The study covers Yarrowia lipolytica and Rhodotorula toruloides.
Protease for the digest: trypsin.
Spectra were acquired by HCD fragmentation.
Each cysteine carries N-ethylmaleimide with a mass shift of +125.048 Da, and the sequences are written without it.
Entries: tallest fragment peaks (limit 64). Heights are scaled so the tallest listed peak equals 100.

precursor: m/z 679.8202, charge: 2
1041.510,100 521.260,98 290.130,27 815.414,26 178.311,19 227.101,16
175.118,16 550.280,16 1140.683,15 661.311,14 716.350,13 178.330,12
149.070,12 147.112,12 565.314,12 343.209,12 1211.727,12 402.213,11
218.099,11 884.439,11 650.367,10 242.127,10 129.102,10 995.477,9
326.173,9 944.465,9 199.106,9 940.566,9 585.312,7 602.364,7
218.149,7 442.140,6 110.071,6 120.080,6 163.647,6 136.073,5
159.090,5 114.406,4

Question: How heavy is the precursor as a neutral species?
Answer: 1357.626 Da; that is (m/z − 1.00728) times 2.

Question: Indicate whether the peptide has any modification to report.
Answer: None.

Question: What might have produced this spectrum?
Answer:
* WMPEVMNQPAR (99%)

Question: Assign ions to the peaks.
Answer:
- y(1) +R, 175.118
- y(3) +PA, 343.209
- y(5) +NQ, 585.312
- y(6) +M, 716.350
- y(7) +V, 815.414
- y(8) +E, 944.465
- y(9) +P, 1041.510
- y(9)²⁺, 521.260
- a(2), 290.130
- internal-PE-CO, 199.106
- internal-PE, 227.101
- internal-PEV, 326.173
- imm. W, 159.090

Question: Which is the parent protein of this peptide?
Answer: Eukaryotic translation initiation factor 3 subunit B (PRT1, A0A0K3CEB3, Rhodotorula toruloides), residues 377 to 387.